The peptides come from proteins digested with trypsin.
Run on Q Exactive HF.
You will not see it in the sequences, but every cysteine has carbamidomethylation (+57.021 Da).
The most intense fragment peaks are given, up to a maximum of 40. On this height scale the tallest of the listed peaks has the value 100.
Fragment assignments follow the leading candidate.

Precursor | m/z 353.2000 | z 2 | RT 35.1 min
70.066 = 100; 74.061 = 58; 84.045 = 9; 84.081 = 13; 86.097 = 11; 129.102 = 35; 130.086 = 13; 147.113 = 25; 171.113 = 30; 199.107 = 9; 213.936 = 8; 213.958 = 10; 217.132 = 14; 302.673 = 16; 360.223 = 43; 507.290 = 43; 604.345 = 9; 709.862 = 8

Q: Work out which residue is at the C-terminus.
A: That is lysine (K).

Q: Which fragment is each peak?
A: y1 +K 147.113 | y4 +GGV 360.223 | y5 +F 507.290 | y6 +P 604.345 | y6^2 302.673 | b2 +TP 199.107 | y1-H2O 129.102 | y1-NH3 130.086 | a1 74.061 | a2 171.113 | Imm-P 70.066 | Imm-K-NH3 84.081

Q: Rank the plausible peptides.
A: {"TPFGGVK": "high, 99%"}